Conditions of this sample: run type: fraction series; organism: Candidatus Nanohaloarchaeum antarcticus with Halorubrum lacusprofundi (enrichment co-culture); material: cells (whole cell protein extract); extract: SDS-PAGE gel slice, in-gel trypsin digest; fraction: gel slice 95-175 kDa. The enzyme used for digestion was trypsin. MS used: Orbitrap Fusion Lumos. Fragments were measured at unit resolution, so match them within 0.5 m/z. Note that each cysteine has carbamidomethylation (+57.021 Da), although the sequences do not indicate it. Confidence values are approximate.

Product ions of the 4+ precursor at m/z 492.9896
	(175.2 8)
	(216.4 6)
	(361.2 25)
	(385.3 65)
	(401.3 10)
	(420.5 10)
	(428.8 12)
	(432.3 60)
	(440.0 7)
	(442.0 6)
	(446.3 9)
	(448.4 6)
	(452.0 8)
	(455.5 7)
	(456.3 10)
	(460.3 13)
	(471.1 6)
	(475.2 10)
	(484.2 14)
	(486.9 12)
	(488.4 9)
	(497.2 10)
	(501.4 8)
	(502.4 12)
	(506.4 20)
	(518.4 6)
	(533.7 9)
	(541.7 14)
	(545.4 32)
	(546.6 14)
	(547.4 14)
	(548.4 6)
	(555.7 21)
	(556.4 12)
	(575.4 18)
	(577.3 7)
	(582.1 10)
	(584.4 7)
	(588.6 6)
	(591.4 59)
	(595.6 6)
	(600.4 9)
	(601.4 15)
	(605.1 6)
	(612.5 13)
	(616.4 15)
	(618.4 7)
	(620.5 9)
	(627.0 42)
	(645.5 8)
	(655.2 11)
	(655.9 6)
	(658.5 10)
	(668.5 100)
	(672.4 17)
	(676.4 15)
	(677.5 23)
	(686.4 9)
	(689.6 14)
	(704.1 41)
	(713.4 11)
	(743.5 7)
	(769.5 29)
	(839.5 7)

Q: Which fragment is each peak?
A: b13-H2O(2+) = 668.5, y4 = 432.3, b11(2+) = 591.4, b12(2+) = 627.0, b14-H2O(2+) = 704.1, y5 = 545.4, b15(2+) = 769.5, y3 = 361.2, b13(2+) = 677.5, b9(2+) = 506.4, y6 = 616.4, y5 M+1 = 546.6, b7(2+) = 420.5, y1 = 175.2, b7 = 839.5

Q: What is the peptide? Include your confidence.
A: GEDDREHATVAATALAADR
Probability: 99%

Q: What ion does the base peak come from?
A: The signal at m/z 668.5 is annotated b13-H2O(2+): the first 13 residues (GEDDREHATVAAT), charge 2+ after loss of water.

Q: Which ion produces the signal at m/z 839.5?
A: What appears at m/z 839.5 is b7, namely the first 7 residues (GEDDREH), charge 1+.

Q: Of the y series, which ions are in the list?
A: y1, y3, y4, y5 and y6.